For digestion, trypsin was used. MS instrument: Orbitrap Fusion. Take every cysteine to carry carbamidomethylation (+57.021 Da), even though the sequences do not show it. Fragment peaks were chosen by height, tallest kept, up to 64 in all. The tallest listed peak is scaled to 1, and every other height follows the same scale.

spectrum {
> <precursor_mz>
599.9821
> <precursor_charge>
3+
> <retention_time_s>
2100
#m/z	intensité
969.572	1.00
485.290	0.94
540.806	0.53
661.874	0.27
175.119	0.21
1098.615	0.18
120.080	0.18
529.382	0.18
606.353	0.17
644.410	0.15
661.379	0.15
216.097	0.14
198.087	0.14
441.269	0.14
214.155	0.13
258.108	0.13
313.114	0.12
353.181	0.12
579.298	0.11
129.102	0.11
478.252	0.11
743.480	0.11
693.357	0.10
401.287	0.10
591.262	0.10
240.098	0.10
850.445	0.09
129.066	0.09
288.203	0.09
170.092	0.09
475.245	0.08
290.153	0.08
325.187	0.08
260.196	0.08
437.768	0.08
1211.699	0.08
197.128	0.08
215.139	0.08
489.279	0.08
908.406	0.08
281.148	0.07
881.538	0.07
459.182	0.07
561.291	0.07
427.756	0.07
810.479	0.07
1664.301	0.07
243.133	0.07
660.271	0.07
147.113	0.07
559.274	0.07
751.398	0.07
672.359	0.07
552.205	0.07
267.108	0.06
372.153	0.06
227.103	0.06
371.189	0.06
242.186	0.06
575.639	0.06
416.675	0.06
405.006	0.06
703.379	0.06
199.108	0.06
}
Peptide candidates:
  GGTNEQIEPEVDKLLR (confidence 0.99)
Modifications: none; Monoisotopic mass: 1796.9268 Da; Mass error: -1.3 ppm; Matched intensity: 66%; Order taken from the database: G1-T3, N4-E5, P9-E10
Peak annotations:
ion	m/z
y8+	969.572
y8++	485.290
y9-H2O++	540.806
y11-NH3++	661.874
y1+	175.119
y9+	1098.615
y4+	529.382
y10++	606.353
y5+	644.410
y11-H2O++	661.379
b3+	216.097
b3-H2O+	198.087
int(EQ)	258.108
b4-NH3+	313.114
int(EQI-H2O)	353.181
y6+	743.480
y3+	401.287
int(EQ-H2O)	240.098
y2+	288.203
y10+	1211.699
int(IE-CO)	215.139
b9-H2O+	908.406
b5+	459.182
y7-H2O++	427.756
int(IE)	243.133
int(NEQ)	372.153
int(EP)	227.103
int(EQI)	371.189
int(KL)	242.186
int(EP-CO)	199.108